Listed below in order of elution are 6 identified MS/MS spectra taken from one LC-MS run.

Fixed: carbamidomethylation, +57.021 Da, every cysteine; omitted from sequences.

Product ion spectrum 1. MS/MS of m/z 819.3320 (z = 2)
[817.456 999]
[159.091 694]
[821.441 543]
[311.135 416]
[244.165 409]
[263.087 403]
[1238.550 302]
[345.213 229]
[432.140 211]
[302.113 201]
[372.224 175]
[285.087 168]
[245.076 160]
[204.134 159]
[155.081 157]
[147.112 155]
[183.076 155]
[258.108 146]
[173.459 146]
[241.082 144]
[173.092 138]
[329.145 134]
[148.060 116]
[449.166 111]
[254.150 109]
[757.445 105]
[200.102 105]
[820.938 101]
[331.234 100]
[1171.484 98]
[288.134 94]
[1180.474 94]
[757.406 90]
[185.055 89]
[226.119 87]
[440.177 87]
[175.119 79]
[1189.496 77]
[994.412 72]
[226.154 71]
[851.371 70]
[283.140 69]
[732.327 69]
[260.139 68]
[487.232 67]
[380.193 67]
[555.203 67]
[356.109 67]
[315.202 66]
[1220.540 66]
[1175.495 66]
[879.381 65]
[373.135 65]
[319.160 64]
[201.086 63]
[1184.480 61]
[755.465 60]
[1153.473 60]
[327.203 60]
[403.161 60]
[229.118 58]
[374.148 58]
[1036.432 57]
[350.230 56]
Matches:
1. EAQEDADKNSTWDE 0.99
Error: +0.3 ppm
Assignments:
[817.456 999] <?>
[159.091 694] <imm(W)>
[821.441 543] <?>
[311.135 416] <b3-H2O+>
[244.165 409] <?>
[263.087 403] <y2+>
[1238.550 302] <?>
[345.213 229] <?>
[432.140 211] <?>
[302.113 201] <?>
[372.224 175] <?>
[285.087 168] <?>
[245.076 160] <y2-H2O+>
[204.134 159] <?>
[155.081 157] <?>
[147.112 155] <?>
[183.076 155] <b2-H2O+>
[258.108 146] <?>
[173.459 146] <?>
[241.082 144] <?>
[173.092 138] <a2+>
[329.145 134] <b3+>
[148.060 116] <y1+>
[449.166 111] <y3+>
[254.150 109] <?>
[757.445 105] <?>
[200.102 105] <?>
[820.938 101] <?>
[331.234 100] <?>
[1171.484 98] <b11-H2O+>
[288.134 94] <?>
[1180.474 94] <y10+>
[757.406 90] <?>
[185.055 89] <?>
[226.119 87] <?>
[440.177 87] <b4-H2O+>
[175.119 79] <?>
[1189.496 77] <b11+>
[994.412 72] <y8+>
[226.154 71] <?>
[851.371 70] <?>
[283.140 69] <?>
[732.327 69] <?>
[260.139 68] <?>
[487.232 67] <?>
[380.193 67] <?>
[555.203 67] <b5-H2O+>
[356.109 67] <?>
[315.202 66] <?>
[1220.540 66] <?>
[1175.495 66] <?>
[879.381 65] <y7+>
[373.135 65] <int QED>
[319.160 64] <?>
[201.086 63] <b2+>
[1184.480 61] <?>
[755.465 60] <?>
[1153.473 60] <?>
[327.203 60] <?>
[403.161 60] <int TWD>
[229.118 58] <?>
[374.148 58] <?>
[1036.432 57] <?>
[350.230 56] <?>

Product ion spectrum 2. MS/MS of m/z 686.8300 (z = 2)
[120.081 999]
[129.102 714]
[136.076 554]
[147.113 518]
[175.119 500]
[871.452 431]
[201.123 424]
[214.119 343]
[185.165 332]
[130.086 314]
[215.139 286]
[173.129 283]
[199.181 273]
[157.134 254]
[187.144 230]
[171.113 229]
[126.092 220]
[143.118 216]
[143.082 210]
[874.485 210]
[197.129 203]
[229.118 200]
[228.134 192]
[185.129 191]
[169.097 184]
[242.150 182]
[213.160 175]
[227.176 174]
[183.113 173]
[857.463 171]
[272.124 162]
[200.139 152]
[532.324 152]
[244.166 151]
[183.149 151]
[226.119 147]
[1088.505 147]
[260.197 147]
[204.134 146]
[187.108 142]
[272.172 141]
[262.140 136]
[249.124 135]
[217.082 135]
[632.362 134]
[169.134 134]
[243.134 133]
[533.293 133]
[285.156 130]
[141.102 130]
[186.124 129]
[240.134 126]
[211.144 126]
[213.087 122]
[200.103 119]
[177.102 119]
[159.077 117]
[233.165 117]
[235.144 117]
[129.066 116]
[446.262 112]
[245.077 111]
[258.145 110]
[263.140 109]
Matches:
1. AAAAGCPDAAAAIDK 0.99
Error: +0.1 ppm
Assignments:
[120.081 999] <?>
[129.102 714] <y1-H2O+>
[136.076 554] <?>
[147.113 518] <y1+>
[175.119 500] <?>
[871.452 431] <y9+>
[201.123 424] <?>
[214.119 343] <b3+>
[185.165 332] <?>
[130.086 314] <y1-NH3+>
[215.139 286] <?>
[173.129 283] <?>
[199.181 273] <?>
[157.134 254] <?>
[187.144 230] <?>
[171.113 229] <?>
[126.092 220] <?>
[143.118 216] <?>
[143.082 210] <b2+>
[874.485 210] <?>
[197.129 203] <?>
[229.118 200] <?>
[228.134 192] <?>
[185.129 191] <?>
[169.097 184] <?>
[242.150 182] <?>
[213.160 175] <?>
[227.176 174] <?>
[183.113 173] <?>
[857.463 171] <?>
[272.124 162] <?>
[200.139 152] <?>
[532.324 152] <?>
[244.166 151] <?>
[183.149 151] <?>
[226.119 147] <?>
[1088.505 147] <y11+>
[260.197 147] <?>
[204.134 146] <?>
[187.108 142] <?>
[272.172 141] <?>
[262.140 136] <y2+>
[249.124 135] <?>
[217.082 135] <?>
[632.362 134] <?>
[169.134 134] <?>
[243.134 133] <?>
[533.293 133] <?>
[285.156 130] <b4+>
[141.102 130] <?>
[186.124 129] <a3+>
[240.134 126] <?>
[211.144 126] <?>
[213.087 122] <?>
[200.103 119] <?>
[177.102 119] <?>
[159.077 117] <?>
[233.165 117] <?>
[235.144 117] <?>
[129.066 116] <?>
[446.262 112] <y4+>
[245.077 111] <?>
[258.145 110] <?>
[263.140 109] <?>

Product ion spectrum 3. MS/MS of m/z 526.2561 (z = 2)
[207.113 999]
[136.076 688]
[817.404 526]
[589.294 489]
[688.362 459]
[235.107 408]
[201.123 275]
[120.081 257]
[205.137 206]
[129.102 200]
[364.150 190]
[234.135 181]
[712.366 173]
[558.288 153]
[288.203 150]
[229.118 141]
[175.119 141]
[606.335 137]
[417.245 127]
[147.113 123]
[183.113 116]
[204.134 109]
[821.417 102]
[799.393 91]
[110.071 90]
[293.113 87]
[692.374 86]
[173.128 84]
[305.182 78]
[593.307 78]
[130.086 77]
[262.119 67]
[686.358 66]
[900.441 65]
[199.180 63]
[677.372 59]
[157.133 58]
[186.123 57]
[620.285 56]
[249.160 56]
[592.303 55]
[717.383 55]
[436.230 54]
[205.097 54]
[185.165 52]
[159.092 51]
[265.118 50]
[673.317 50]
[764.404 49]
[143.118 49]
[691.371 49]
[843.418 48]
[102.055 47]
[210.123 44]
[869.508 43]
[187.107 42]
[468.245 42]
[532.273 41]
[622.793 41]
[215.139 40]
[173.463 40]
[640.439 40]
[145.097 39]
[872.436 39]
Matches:
1. AYEVGDEIR 0.99
Error: -0.5 ppm
Assignments:
[207.113 999] <a2+>
[136.076 688] <imm(Y)>
[817.404 526] <y7+>
[589.294 489] <y5+>
[688.362 459] <y6+>
[235.107 408] <b2+>
[201.123 275] <int EV-CO>
[120.081 257] <?>
[205.137 206] <?>
[129.102 200] <?>
[364.150 190] <b3+>
[234.135 181] <?>
[712.366 173] <?>
[558.288 153] <?>
[288.203 150] <y2+>
[229.118 141] <int EV>
[175.119 141] <y1+>
[606.335 137] <?>
[417.245 127] <y3+>
[147.113 123] <?>
[183.113 116] <?>
[204.134 109] <?>
[821.417 102] <?>
[799.393 91] <y7-H2O+>
[110.071 90] <?>
[293.113 87] <int YE>
[692.374 86] <?>
[173.128 84] <?>
[305.182 78] <?>
[593.307 78] <?>
[130.086 77] <?>
[262.119 67] <?>
[686.358 66] <?>
[900.441 65] <?>
[199.180 63] <?>
[677.372 59] <?>
[157.133 58] <?>
[186.123 57] <?>
[620.285 56] <?>
[249.160 56] <?>
[592.303 55] <?>
[717.383 55] <?>
[436.230 54] <?>
[205.097 54] <?>
[185.165 52] <?>
[159.092 51] <?>
[265.118 50] <int YE-CO>
[673.317 50] <?>
[764.404 49] <?>
[143.118 49] <?>
[691.371 49] <?>
[843.418 48] <?>
[102.055 47] <imm(E)>
[210.123 44] <?>
[869.508 43] <?>
[187.107 42] <?>
[468.245 42] <?>
[532.273 41] <y4+>
[622.793 41] <?>
[215.139 40] <?>
[173.463 40] <?>
[640.439 40] <?>
[145.097 39] <?>
[872.436 39] <?>

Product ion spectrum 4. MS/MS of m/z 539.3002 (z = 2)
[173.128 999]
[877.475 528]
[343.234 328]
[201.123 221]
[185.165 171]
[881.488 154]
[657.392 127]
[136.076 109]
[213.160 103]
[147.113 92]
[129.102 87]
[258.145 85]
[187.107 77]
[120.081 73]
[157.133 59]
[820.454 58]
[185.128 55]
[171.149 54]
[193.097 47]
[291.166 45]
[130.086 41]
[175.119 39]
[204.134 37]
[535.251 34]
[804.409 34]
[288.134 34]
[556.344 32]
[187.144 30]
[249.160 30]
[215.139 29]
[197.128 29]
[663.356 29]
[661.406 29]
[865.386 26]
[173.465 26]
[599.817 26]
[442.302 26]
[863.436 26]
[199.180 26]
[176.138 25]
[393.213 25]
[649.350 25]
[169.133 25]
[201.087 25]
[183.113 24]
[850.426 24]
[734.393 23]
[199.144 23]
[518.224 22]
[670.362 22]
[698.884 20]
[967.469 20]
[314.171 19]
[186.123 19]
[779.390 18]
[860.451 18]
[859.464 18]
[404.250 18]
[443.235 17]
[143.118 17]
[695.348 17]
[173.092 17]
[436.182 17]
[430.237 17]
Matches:
1. SLGYTNVPVK 0.99
Error: -0.7 ppm
Assignments:
[173.128 999] <a2+>
[877.475 528] <y8+>
[343.234 328] <y3+>
[201.123 221] <b2+>
[185.165 171] <?>
[881.488 154] <?>
[657.392 127] <y6+>
[136.076 109] <imm(Y)>
[213.160 103] <?>
[147.113 92] <y1+>
[129.102 87] <y1-H2O+>
[258.145 85] <b3+>
[187.107 77] <?>
[120.081 73] <?>
[157.133 59] <?>
[820.454 58] <y7+>
[185.128 55] <?>
[171.149 54] <?>
[193.097 47] <?>
[291.166 45] <?>
[130.086 41] <y1-NH3+>
[175.119 39] <?>
[204.134 37] <?>
[535.251 34] <?>
[804.409 34] <?>
[288.134 34] <?>
[556.344 32] <y5+>
[187.144 30] <?>
[249.160 30] <?>
[215.139 29] <?>
[197.128 29] <int VP>
[663.356 29] <?>
[661.406 29] <?>
[865.386 26] <?>
[173.465 26] <?>
[599.817 26] <?>
[442.302 26] <y4+>
[863.436 26] <?>
[199.180 26] <?>
[176.138 25] <?>
[393.213 25] <?>
[649.350 25] <?>
[169.133 25] <int VP-CO>
[201.087 25] <?>
[183.113 24] <b2-H2O+>
[850.426 24] <?>
[734.393 23] <?>
[199.144 23] <?>
[518.224 22] <?>
[670.362 22] <?>
[698.884 20] <?>
[967.469 20] <?>
[314.171 19] <?>
[186.123 19] <?>
[779.390 18] <?>
[860.451 18] <y8-NH3+>
[859.464 18] <y8-H2O+>
[404.250 18] <?>
[443.235 17] <?>
[143.118 17] <?>
[695.348 17] <?>
[173.092 17] <?>
[436.182 17] <int GYTN>
[430.237 17] <y8-H2O++>

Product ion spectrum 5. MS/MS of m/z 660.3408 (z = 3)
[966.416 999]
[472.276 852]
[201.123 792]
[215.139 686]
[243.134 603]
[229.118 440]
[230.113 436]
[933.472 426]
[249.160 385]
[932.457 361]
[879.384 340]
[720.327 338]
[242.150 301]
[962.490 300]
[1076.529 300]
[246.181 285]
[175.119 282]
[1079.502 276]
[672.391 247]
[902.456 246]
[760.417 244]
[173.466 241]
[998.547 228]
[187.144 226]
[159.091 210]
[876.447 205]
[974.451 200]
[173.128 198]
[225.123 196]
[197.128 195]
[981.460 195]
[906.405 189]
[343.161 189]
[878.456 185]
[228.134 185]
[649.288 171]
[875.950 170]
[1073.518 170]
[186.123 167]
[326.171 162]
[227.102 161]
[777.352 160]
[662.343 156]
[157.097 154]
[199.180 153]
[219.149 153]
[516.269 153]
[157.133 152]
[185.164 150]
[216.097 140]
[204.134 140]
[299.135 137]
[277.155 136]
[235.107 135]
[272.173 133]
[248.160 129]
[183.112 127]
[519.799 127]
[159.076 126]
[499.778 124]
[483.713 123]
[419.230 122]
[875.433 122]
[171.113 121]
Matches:
1. VENTISHEAPTQSIPEVK 0.90
Error: -0.1 ppm
Assignments:
[966.416 999] <?>
[472.276 852] <y4+>
[201.123 792] <a2+>
[215.139 686] <?>
[243.134 603] <?>
[229.118 440] <b2+>
[230.113 436] <?>
[933.472 426] <?>
[249.160 385] <?>
[932.457 361] <?>
[879.384 340] <?>
[720.327 338] <?>
[242.150 301] <?>
[962.490 300] <?>
[1076.529 300] <?>
[246.181 285] <y2+>
[175.119 282] <?>
[1079.502 276] <?>
[672.391 247] <y6+>
[902.456 246] <?>
[760.417 244] <?>
[173.466 241] <?>
[998.547 228] <y9+>
[187.144 226] <?>
[159.091 210] <?>
[876.447 205] <y16++ isotope>
[974.451 200] <?>
[173.128 198] <?>
[225.123 196] <?>
[197.128 195] <?>
[981.460 195] <b9+>
[906.405 189] <?>
[343.161 189] <b3+>
[878.456 185] <?>
[228.134 185] <?>
[649.288 171] <?>
[875.950 170] <y16++>
[1073.518 170] <?>
[186.123 167] <?>
[326.171 162] <int PEV>
[227.102 161] <?>
[777.352 160] <?>
[662.343 156] <?>
[157.097 154] <?>
[199.180 153] <?>
[219.149 153] <?>
[516.269 153] <?>
[157.133 152] <?>
[185.164 150] <?>
[216.097 140] <?>
[204.134 140] <?>
[299.135 137] <?>
[277.155 136] <?>
[235.107 135] <?>
[272.173 133] <?>
[248.160 129] <?>
[183.112 127] <?>
[519.799 127] <?>
[159.076 126] <?>
[499.778 124] <y9++>
[483.713 123] <?>
[419.230 122] <?>
[875.433 122] <?>
[171.113 121] <?>

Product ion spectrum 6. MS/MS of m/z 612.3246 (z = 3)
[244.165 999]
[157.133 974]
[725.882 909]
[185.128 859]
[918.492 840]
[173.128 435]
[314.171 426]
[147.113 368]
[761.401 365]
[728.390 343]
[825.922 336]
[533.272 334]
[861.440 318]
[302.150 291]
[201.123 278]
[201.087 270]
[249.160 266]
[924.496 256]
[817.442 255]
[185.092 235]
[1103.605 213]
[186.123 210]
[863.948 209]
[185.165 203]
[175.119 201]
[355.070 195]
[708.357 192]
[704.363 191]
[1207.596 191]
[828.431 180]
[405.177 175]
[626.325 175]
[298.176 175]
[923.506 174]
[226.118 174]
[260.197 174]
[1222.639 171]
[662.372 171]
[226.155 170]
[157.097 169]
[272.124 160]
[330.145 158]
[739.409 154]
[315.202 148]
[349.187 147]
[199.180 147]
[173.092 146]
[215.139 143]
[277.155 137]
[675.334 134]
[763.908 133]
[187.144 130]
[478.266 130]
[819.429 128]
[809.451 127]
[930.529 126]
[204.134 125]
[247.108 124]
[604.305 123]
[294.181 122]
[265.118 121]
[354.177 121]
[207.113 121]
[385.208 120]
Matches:
1. LAEAPSYGKPITEYAPK 0.99
Error: +0.4 ppm
Assignments:
[244.165 999] <y2+>
[157.133 974] <a2+>
[725.882 909] <y13++>
[185.128 859] <b2+>
[918.492 840] <y8+>
[173.128 435] <?>
[314.171 426] <b3+>
[147.113 368] <y1+>
[761.401 365] <y14++>
[728.390 343] <?>
[825.922 336] <y15++>
[533.272 334] <int PSYGK>
[861.440 318] <y16++>
[302.150 291] <?>
[201.123 278] <?>
[201.087 270] <int AE>
[249.160 266] <?>
[924.496 256] <?>
[817.442 255] <?>
[185.092 235] <int PS>
[1103.605 213] <y10+>
[186.123 210] <int GK>
[863.948 209] <?>
[185.165 203] <?>
[175.119 201] <?>
[355.070 195] <?>
[708.357 192] <y6+>
[704.363 191] <?>
[1207.596 191] <?>
[828.431 180] <?>
[405.177 175] <int PSYG>
[626.325 175] <?>
[298.176 175] <y3-NH3+>
[923.506 174] <?>
[226.118 174] <?>
[260.197 174] <?>
[1222.639 171] <?>
[662.372 171] <?>
[226.155 170] <y2-H2O+>
[157.097 169] <int PS-CO>
[272.124 160] <int AEA>
[330.145 158] <?>
[739.409 154] <?>
[315.202 148] <y3+>
[349.187 147] <int YGK>
[199.180 147] <?>
[173.092 146] <int AE-CO>
[215.139 143] <int IT>
[277.155 137] <?>
[675.334 134] <int PITEYA>
[763.908 133] <?>
[187.144 130] <int IT-CO>
[478.266 130] <y4+>
[819.429 128] <?>
[809.451 127] <?>
[930.529 126] <?>
[204.134 125] <?>
[247.108 124] <?>
[604.305 123] <?>
[294.181 122] <?>
[265.118 121] <?>
[354.177 121] <?>
[207.113 121] <?>
[385.208 120] <b4+>

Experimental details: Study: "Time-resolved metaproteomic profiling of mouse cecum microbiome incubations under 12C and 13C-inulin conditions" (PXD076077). Mouse cecal microbial communities were incubated anaerobically in diluted medium with inulin, either unlabeled or uniformly 13C-labeled, to trace substrate assimilation into proteins by proteomic stable isotope probing. Samples were taken over a 24-hour time course (0–24 h) with biological replicates and analysed by label-free metaproteomics. The protein sample was treated with trypsin for digestion. Tandem mass spectra were obtained on Orbitrap Fusion by means of HCD fragmentation.